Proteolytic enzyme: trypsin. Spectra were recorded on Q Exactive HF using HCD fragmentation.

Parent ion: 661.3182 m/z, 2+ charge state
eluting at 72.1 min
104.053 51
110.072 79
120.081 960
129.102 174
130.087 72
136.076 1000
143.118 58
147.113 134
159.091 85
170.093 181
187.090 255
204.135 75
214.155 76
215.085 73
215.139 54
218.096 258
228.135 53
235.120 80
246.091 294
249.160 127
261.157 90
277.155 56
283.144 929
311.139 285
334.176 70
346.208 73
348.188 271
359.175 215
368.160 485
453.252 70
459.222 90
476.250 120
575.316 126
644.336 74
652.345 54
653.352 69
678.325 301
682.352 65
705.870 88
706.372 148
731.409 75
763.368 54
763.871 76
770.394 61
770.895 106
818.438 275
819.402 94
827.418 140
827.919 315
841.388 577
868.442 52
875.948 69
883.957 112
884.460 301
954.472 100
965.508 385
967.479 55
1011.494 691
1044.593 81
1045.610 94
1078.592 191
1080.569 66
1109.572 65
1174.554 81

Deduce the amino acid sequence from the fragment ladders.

The neutral mass is 1320.622 Da for the 2+ precursor at m/z 661.3182.

y ladder, read from the C-terminal end, beginning with water plus a proton (19.018):
y1 147.113: +128.095 = K
y2 204.135: +57.022 = G
y3 261.157: +57.022 = G
y4 348.188: +87.031 = S
y5 476.250: +128.062 = Q
y6 575.316: +99.066 = V
y7 678.325: +103.009 = C
y8 841.388: +163.063 = Y
y9 954.472: +113.084 = L/I
y10 1011.494: +57.022 = G
y11 1174.554: +163.060 = Y
The last y ion falls 147.08 short of MH+, which corresponds to F

b series, N-terminal end first, starting from the mass of a proton (1.007):
b2 311.139: +310.132 = a gap that may be F + Y (this step gives no order)
b3 368.160: +57.021 = G

FYGLYCVQSGGK matches; calculated mass 1320.617 Da. Caveat: nothing in these steps tells L from I.

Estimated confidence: 99%
Peak assignments:
m/z 120.081: Imm-F
m/z 129.102: y1-H2O
m/z 130.087: y1-NH3
m/z 136.076: Imm-Y
m/z 147.113: y1
m/z 204.135: y2
m/z 228.135: int VQ
m/z 249.160: int LY-CO
m/z 261.157: y3
m/z 277.155: int LY
m/z 283.144: a2
m/z 311.139: b2
m/z 334.176: int YGL
m/z 348.188: y4
m/z 368.160: b3
m/z 459.222: y5-NH3
m/z 476.250: y5
m/z 575.316: y6
m/z 678.325: y7
m/z 841.388: y8
m/z 954.472: y9
m/z 1011.494: y10
m/z 1174.554: y11